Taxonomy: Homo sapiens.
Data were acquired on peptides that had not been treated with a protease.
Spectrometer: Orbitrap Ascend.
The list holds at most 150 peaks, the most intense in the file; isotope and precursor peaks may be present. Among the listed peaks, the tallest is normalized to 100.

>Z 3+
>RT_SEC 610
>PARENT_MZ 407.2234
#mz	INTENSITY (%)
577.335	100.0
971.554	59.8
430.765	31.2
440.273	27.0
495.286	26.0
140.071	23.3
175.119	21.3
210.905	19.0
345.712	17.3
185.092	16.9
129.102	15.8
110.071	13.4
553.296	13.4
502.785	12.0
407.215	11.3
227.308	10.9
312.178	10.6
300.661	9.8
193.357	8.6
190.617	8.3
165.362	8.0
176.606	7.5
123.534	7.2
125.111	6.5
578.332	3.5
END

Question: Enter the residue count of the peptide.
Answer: Residue count: 10.

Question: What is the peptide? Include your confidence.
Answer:
1) ETEAVIHKHR (prob. 0.99)

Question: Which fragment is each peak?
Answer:
mz,ion
110.071,imm H
175.119,y1
312.178,y2
345.712,y5^2
430.765,y7^2
440.273,y3
495.286,y8^2
577.335,y4
971.554,y8-18

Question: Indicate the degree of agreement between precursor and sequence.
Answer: Theoretical m/z = 407.2229, thus error = +1.2 ppm.